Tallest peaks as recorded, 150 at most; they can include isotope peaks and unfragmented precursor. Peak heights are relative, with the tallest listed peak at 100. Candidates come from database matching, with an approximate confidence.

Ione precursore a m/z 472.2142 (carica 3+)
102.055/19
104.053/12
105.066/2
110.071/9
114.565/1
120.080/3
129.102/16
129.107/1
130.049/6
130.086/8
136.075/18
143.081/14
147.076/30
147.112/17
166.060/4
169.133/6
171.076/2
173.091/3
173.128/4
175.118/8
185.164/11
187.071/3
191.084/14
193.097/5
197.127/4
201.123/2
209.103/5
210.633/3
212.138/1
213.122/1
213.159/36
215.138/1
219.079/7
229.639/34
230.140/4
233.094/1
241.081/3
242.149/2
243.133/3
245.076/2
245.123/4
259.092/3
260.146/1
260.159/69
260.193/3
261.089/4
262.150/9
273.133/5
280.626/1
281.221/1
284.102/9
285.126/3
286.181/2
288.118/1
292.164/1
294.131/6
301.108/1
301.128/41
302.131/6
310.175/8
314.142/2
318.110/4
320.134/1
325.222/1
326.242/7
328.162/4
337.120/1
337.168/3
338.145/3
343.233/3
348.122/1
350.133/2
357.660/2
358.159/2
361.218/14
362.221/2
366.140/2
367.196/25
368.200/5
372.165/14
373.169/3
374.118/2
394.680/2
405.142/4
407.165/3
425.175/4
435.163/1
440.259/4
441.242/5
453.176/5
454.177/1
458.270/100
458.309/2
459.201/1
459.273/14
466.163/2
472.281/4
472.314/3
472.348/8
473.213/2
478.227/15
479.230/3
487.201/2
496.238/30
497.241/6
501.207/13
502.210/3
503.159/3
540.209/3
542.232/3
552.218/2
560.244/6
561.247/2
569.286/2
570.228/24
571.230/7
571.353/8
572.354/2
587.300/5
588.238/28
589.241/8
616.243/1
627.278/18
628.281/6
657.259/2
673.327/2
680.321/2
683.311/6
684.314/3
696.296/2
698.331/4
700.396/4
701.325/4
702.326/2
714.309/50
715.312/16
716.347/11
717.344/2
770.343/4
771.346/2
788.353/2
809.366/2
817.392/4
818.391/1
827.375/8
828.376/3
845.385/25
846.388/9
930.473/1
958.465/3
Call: YHAESISMEGYK, 0.99
PTMs: none; Elemental formula: C62H91N15O21S; Calculated mass: 1413.6235 Da; Backbone bonds with an ion: 10 of 11; Specificity: one end was not made by the enzyme; Order not fixed by the main ion series: Y1-H2
Peaks accounted for: y1 +K 147.112; y2 +Y 310.175; y3 +G 367.196; y4 +E 496.238; y5 +M 627.278; y5^2+ 314.142; y6 +S 714.309; y6^2+ 357.660; b2 +YH 301.128; b3 +A 372.165; b4 +E 501.207; b5 +S 588.238; b6 +I 701.325; b7 +S 788.353; b7^2+ 394.680; y1-18 129.102; y1-17 130.086; y2-18 292.164; y2-17^2+ 147.076; y4-18 478.227; y6-18 696.296; b5-18 570.228; b6-18 683.311; b7-18 770.343; a2 273.133; a4 473.213; a5 560.244; a6 673.327; int. AES 288.118; int. MEG 318.110; int. HAE-18 320.134; int. HAE 338.145; int. SME 348.122; int. EGY 350.133; int. SMEG 405.142; int. HAES 425.175; imm. E 102.055; imm. M 104.053; imm. H 110.071; imm. Y 136.075; b2 M+1 302.131; y3 M+1 368.200; b3 M+1 373.169; y4-18 M+1 479.230; y4 M+1 497.241; b4 M+1 502.210; a5 M+1 561.247; b5-18 M+1 571.230; b5 M+1 589.241; y5 M+1 628.281; b6-18 M+1 684.314; b6 M+1 702.326; y6 M+1 715.312; b7-18 M+1 771.346

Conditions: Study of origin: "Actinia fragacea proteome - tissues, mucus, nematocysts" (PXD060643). The biological source of the sample is Actinia fragacea. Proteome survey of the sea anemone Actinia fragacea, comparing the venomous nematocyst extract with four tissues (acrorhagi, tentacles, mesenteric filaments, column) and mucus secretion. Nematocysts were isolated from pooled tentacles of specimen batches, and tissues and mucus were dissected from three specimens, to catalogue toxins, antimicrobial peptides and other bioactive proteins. The sample: extract: SDT buffer protein extract, trypsin digest. Enzyme used for proteolysis: trypsin. The measurements used Q Exactive HF as the mass spectrometer and HCD for fragmentation.